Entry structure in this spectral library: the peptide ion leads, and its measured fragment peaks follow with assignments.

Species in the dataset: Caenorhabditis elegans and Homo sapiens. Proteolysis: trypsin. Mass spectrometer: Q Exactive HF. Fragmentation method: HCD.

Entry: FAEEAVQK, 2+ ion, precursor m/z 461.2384
[70.0658,2040]
[72.0815,1982] = immonium V
[74.0606,493]
[84.0450,659] = immonium E-18
[84.0814,1953] = immonium K-17
[86.0970,3103]
[87.0558,487]
[88.0395,333]
[101.0712,420] = immonium Q
[102.0555,711] = immonium E
[110.0717,965]
[110.0967,994]
[112.0871,199]
[115.0866,365]
[120.0810,9999] = immonium F
[127.0862,261]
[129.0657,339]
[129.1024,2778] = y1-18
[130.0865,2206] = y1-17
[131.0812,199]
[136.0756,453]
[141.1019,398]
[143.0822,550]
[143.1179,566] = int AV-28
[147.1003,218]
[147.1129,3391] = y1
[155.0807,219]
[157.0966,241]
[169.0963,376]
[169.1335,247]
[171.1126,319] = int AV
[173.0918,458] = int AE-28
[173.1280,269]
[175.1194,604]
[181.0601,218]
[185.0925,263]
[187.1069,309]
[191.1179,3332] = a2
[199.1803,332]
[201.0873,609] = int AE
[201.1232,349]
[210.0560,376]
[219.1126,1623] = b2
[228.1343,381] = int VQ
[240.1337,338]
[246.1810,1017]
[248.1606,283]
[253.1177,431]
[257.1607,683] = y2-18
[258.1444,1061] = y2-17
[275.1703,1201] = y2
[282.1429,197]
[312.1181,262] = int AEE-18
[330.1288,670] = int AEE
[374.2382,465] = y3
[401.1657,343] = int AEEA
[445.2745,470] = y4
[560.2341,265]
[574.3213,528] = y5
[631.2667,230]
[675.2617,1684]
[685.3519,307] = y6-18
[703.3586,810] = y6
[774.4084,597] = y7
Conf.: firm

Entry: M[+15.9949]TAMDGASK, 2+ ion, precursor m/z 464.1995
[70.0659,1300]
[72.0815,1694]
[74.0608,1483] = immonium T
[84.0451,2771]
[84.0815,2301] = immonium K-17
[86.0606,618]
[86.0971,6142]
[100.0763,691]
[102.0555,1980]
[102.0919,1058]
[104.0534,1721] = immonium M
[110.0718,9999]
[112.0762,1040]
[127.0871,911]
[128.0710,575]
[129.0663,1380]
[129.1025,3591] = y1-18
[130.0500,960]
[130.0867,1929] = y1-17
[136.0760,1059]
[141.0659,500]
[143.1180,702]
[147.1131,3469] = y1
[148.0606,2027]
[155.0816,1650]
[157.0973,2239]
[169.0973,581]
[175.1192,2381]
[183.0767,1074]
[185.0920,1189] = b2-64
[185.1650,2568]
[187.1066,513]
[201.1239,680]
[202.1092,584]
[203.0844,521]
[211.0720,769]
[213.1604,603]
[216.1346,909] = y2-18
[217.0829,578]
[221.0955,1623] = a2
[234.1450,3869] = y2
[235.0931,676]
[249.0906,2230] = b2
[258.0983,1073]
[266.1131,1022]
[267.1090,645]
[275.1255,1130]
[335.1910,528]
[362.2044,3344] = y4
[375.1338,502] = int AMDG
[381.6757,812] = y8-18^2+
[395.2079,2778]
[446.2180,809]
[477.2316,3435] = y5
[522.3027,796]
[523.3074,1093]
[608.2726,2815] = y6
[651.3488,1023]
[652.3519,2226]
[679.3090,3078] = y7
[714.2976,527]
[780.3519,752] = y8
[789.4081,1714]
[790.3381,765]
Conf.: firm